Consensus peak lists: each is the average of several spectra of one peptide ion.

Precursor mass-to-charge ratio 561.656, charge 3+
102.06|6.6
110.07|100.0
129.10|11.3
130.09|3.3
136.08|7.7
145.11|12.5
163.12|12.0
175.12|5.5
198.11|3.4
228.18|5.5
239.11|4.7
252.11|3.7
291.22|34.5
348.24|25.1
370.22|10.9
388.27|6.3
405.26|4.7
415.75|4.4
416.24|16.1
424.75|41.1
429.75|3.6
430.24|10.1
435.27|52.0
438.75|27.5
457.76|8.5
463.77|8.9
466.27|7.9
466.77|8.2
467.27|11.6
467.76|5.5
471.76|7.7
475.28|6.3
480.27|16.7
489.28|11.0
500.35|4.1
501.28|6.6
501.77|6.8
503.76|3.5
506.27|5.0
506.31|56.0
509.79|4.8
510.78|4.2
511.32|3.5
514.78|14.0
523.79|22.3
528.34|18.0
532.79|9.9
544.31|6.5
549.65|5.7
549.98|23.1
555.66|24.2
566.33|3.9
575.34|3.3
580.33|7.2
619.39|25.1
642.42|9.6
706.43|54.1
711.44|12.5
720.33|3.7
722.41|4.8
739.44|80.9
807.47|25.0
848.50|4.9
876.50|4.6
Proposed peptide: [iTRAQ4plex]-RGVAPNHTSLASGK[iTRAQ4plex] [99%]
Calculated monoisotopic mass: 1681.9467 Da
Cleavages seen: 9 of 13
Order not shown by the fragments: R1-A4, P5-N6
Fragment matches:
110.07 → Imm-H
145.11 → tag ion
239.11 → HT internal
252.11 → NH internal
291.22 → y1
348.24 → y2
370.22 → b6++
429.75 → b7-H2O++
430.24 → b7-NH3++
435.27 → y3
438.75 → b7++
463.77 → y8-H2O++
480.27 → b8-H2O++
489.28 → b8++
500.35 → a4
506.31 → y4
511.32 → b4-NH3
523.79 → b9-H2O++
528.34 → b4
532.79 → b9++
555.66 → p-H2O+++
580.33 → b10-H2O++
619.39 → y5
706.43 → y6
711.44 → a6
722.41 → b6-NH3
739.44 → b6
807.47 → y7
848.50 → a7
876.50 → b7

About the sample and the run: Sample source (organism): Plasmodium falciparum. Frag. method: HCD.